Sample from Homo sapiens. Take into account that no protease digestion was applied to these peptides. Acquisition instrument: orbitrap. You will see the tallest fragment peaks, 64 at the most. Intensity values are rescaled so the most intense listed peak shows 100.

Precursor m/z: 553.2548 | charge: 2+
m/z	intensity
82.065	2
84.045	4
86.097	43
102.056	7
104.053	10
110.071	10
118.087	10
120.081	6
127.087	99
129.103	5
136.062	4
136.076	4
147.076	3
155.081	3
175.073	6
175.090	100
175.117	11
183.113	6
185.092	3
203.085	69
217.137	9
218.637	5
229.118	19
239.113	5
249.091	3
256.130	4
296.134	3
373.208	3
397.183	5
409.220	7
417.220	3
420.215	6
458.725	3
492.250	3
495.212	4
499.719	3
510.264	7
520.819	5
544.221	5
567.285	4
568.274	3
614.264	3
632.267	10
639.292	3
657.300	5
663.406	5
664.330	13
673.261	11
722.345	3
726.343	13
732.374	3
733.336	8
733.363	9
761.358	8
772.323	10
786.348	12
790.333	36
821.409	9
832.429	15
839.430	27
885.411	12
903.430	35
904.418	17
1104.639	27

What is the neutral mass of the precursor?
1104.495 Da [(m/z − 1.00728) × 2].

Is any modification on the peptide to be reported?
Yes; oxidation on M8.

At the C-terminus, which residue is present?
V (valine).

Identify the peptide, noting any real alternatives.
AMLGTHTM[Oxidation]EV (confidence 0.98)

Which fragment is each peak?
175.090 is a2, 203.085 is b2, 86.097 is L/I immonium, 790.333 is y7, 903.430 is y8, 839.430 is y8-CH4SO, 229.118 is y2-H2O, 726.343 is y7-CH4SO, 885.411 is y8-H2O, 104.053 is M immonium, 118.087 is y1, 772.323 is y7-H2O, 632.267 is y5, 110.071 is H immonium, 409.220 is internal LGTH, 102.056 is E immonium, 239.113 is internal TH, 397.183 is internal GTHT, 495.212 is y4, 84.045 is E-H2O immonium, 296.134 is internal GTH, 249.091 is internal TM[Oxidation], 568.274 is y5-CH4SO, 614.264 is y5-H2O

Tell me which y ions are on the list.
y1, y4, y5, y7 and y8.

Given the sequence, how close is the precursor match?
From the calculated m/z, 553.2545, an error of +0.6 ppm follows.

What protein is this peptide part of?
Melanocyte protein PMEL (PMEL, P40967), residues 177 to 186.